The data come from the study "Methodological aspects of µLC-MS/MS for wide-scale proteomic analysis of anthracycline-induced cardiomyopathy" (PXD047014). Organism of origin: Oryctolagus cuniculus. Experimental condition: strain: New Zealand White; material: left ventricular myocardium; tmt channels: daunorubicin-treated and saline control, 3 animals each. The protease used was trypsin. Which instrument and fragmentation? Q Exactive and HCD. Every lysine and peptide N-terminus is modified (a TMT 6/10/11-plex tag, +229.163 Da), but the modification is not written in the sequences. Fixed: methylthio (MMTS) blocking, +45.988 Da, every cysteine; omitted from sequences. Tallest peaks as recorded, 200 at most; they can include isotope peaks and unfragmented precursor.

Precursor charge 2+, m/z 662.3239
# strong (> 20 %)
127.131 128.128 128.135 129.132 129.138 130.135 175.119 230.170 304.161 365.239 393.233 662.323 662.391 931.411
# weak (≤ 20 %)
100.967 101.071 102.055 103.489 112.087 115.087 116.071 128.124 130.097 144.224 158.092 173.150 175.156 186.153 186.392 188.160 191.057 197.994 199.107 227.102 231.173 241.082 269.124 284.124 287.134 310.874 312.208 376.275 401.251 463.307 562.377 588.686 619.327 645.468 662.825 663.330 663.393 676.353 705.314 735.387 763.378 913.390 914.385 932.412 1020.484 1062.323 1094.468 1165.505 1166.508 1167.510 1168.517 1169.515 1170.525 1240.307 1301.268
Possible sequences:
  YPEGSQEER (secure)
Mods: only the fixed ones; Elemental formula: C53[13C]4H87N14[15N]O21; Theoretical neutral mass: 1322.6305 Da; Intensity explained: 75%; Backbone bonds with an ion: 6 of 8; From protein: Protein-glutamine gamma-glutamyltransferase 2 (TGM2, A0A5F9DES5); Protein's organism: Oryctolagus cuniculus; Observed mass: 1322.633 Da; Stretches of unproven order: P2-E3, Q6-E7
Fragment ions: 175.119 (y1+) | 304.161 (y2+) | 705.314 (y6+) | 931.411 (y8+) | 393.233 (b1+) | 619.327 (b3+) | 676.353 (b4+) | 763.378 (b5+) | 1020.484 (b7+) | 158.092 (y1-NH3+) | 287.134 (y2-NH3+) | 914.385 (y8-NH3+) | 365.239 (a1+) | 735.387 (a5+) | 662.323 (p++) | 199.107 (internal-PE-CO) | 227.102 (internal-PE) | 284.124 (internal-PEG) | 101.071 (imm(Q)) | 102.055 (imm(E)) | 112.087 (imm(R-NH3)) | 230.170 (whole tag) | 127.131 (reporter) | 128.124 (reporter) | 128.128 (reporter) | 128.135 (reporter) | 129.132 (reporter) | 129.138 (reporter) | 130.135 (reporter) | 231.173 (whole tag M+1) | 662.825 (p++ M+1) | 663.330 (p++ M+2) | 932.412 (y8+ M+1)